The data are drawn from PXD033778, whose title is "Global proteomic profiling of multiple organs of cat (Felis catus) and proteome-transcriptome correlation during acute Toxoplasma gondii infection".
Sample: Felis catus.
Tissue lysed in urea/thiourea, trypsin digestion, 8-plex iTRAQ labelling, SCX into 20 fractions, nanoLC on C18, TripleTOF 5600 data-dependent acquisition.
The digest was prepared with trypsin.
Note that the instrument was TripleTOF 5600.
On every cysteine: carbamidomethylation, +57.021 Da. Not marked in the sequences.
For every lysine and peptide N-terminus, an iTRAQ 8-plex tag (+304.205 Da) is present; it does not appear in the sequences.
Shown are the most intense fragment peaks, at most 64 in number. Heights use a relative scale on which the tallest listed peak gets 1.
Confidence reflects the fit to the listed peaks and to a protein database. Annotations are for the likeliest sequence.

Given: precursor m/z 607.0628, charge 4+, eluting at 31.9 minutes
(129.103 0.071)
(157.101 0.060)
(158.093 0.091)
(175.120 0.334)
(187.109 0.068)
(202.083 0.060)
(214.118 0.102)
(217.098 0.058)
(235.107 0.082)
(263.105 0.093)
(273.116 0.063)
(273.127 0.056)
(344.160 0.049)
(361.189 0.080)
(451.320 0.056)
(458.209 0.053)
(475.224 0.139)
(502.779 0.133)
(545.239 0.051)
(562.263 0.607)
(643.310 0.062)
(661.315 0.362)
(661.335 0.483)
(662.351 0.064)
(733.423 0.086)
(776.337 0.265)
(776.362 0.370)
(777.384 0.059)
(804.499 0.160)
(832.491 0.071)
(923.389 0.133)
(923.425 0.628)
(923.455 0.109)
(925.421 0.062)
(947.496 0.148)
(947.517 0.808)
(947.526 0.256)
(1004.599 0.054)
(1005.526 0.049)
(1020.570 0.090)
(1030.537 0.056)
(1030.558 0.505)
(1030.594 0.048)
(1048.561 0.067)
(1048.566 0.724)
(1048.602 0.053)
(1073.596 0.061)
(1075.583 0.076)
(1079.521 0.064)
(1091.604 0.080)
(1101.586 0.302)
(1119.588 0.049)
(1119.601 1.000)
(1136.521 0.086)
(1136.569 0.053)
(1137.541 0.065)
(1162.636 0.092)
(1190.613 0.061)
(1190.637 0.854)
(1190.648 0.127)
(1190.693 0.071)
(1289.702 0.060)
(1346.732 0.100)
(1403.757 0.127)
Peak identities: 158.093 = y1-NH3, 175.120 = y1, 187.109 = int(VS), 202.083 = int(SN), 214.118 = int(GGV), 235.107 = int(FD-CO), 263.105 = int(FD), 273.116 = y2-NH3, 344.160 = y3-NH3, 361.189 = y3, 475.224 = y4, 545.239 = y5-NH3, 562.263 = y5, 643.310 = y6-H2O, 661.335 = y6, 733.423 = b5, 776.362 = y7, 804.499 = a6, 832.491 = b6, 923.425 = y8, 947.517 = b7, 1020.570 = a8, 1030.558 = b8-H2O, 1048.566 = b8, 1079.521 = y10, 1091.604 = a9, 1101.586 = b9-H2O, 1119.601 = b9, 1136.521 = y11, 1190.648 = b10, 1289.702 = b11, 1346.732 = b12, 1403.757 = b13
Candidate peptides:
  RGTGGVDTAAVGGVFDVSNADR [0.99]
Mods: only the fixed ones; Formula: C94[13C]7H165N32[15N]O36; Calculated monoisotopic mass: 2424.2300 Da; Explained intensity: 68%; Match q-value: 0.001; Protein match: Creatine kinase B-type (CKB, A0ABI7XBY7); Protein positions: 403-424; Neutral mass: 2424.222 Da